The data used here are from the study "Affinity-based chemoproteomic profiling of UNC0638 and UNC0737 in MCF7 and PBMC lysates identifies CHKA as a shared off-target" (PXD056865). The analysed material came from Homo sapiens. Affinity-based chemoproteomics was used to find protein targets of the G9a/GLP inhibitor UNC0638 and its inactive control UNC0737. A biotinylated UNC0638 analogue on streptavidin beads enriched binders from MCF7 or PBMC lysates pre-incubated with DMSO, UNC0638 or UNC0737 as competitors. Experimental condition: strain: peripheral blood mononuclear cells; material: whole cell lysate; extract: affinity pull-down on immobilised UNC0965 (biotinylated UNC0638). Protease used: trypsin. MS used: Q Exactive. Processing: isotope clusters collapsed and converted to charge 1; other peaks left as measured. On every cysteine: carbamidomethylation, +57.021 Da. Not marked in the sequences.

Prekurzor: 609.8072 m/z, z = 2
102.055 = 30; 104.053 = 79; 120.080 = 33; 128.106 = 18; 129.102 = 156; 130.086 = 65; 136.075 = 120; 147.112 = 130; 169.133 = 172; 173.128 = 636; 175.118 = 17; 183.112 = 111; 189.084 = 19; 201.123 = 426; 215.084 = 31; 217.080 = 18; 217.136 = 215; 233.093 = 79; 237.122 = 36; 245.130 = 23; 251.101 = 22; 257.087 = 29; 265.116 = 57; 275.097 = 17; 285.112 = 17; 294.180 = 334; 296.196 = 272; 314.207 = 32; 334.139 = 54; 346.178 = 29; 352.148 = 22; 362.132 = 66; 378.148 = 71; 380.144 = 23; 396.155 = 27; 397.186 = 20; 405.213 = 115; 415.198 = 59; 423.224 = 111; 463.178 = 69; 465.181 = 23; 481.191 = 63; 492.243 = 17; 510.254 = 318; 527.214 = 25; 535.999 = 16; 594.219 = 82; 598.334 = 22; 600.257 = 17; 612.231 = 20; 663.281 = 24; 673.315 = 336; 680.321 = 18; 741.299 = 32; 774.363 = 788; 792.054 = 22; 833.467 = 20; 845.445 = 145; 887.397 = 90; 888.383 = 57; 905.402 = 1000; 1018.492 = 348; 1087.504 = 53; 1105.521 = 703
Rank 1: ISIMTYSEFK (99%)
Modified residues: none; Molecular formula: C56H87N11O17S; Calculated mass: 1217.6002 Da; Precursor error: -0.3 ppm; Matched intensity: 89%; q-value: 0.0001; Observed mass: 1217.600 Da; Order not fixed by the main ion series: none
Interpreted peaks:
147.112  y1
294.180  y2
423.224  y3
510.254  y4
673.315  y5
774.363  y6
905.402  y7
1018.492  y8
1105.521  y9
201.123  b2
314.207  b3
129.102  y1-H2O
130.086  y1-NH3
405.213  y3-H2O
492.243  y4-H2O
887.397  y7-H2O
888.383  y7-NH3
1087.504  y9-H2O
183.112  b2-H2O
296.196  b3-H2O
173.128  a2
189.084  int. SE-CO
215.084  int. MT-H2O
217.080  int. SE
217.136  int. IM-CO
233.093  int. MT
237.122  int. TY-CO
245.130  int. IM
251.101  int. YS
265.116  int. TY
334.139  int. TYS-H2O
346.178  int. IMT
352.148  int. TYS
362.132  int. YSE-H2O
378.148  int. MTY-H2O
380.144  int. YSE
396.155  int. MTY
481.191  int. TYSE
527.214  int. YSEF
102.055  imm. E
104.053  imm. M
120.080  imm. F
136.075  imm. Y